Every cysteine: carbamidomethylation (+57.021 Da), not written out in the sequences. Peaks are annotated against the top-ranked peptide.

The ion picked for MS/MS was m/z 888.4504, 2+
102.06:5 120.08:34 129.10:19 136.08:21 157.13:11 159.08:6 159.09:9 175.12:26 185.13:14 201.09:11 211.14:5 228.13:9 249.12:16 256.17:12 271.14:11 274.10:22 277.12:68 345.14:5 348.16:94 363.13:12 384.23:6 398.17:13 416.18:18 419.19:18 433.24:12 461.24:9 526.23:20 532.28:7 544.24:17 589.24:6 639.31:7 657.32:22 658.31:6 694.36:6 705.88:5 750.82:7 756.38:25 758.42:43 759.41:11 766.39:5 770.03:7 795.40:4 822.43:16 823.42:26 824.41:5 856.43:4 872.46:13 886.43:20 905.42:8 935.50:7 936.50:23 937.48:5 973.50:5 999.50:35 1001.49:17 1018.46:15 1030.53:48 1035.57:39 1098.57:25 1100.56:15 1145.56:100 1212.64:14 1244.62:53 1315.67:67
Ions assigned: y_1 +R at 175.12, y_7 at 758.42, y_8 +N at 872.46, y_9 +T at 973.50, y_10 +G at 1030.53, y_11 +D at 1145.56, y_12 +V at 1244.62, y_13 +A at 1315.67, b_2 +FE at 277.12, b_3 +A at 348.16, b_4 +I at 461.24, b_5 +A at 532.28, y_14-H2O++ at 705.88, b_9-H2O at 886.43, a_2 at 249.12, a_4 at 433.24, internal-AI-CO at 157.13, internal-GT at 159.08, internal-AI at 185.13, internal-EA at 201.09, internal-AIA at 256.17, internal-DGT at 274.10, immonium E at 102.06, immonium F at 120.08
Sequence: FEAIAVDGTNPATNSLR (prob. 99%)
Modifications: none
Calculated monoisotopic mass: 1774.8850 Da
Precursor mass error: +0.7 ppm
Share of listed intensity explained: 56%
Cleavages seen: 10 of 16
From protein: Uncharacterized protein (Tb06.5F5.940, Q583L9)
Residues whose order the peaks leave open: F1-E2, P11-L16

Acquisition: Species: Trypanosoma brucei. Sample details: material: cells; time: bloodstream form. Protein cleavage by trypsin. MS instrument: Q Exactive. Processing: isotope clusters collapsed and converted to charge 1; other peaks left as measured.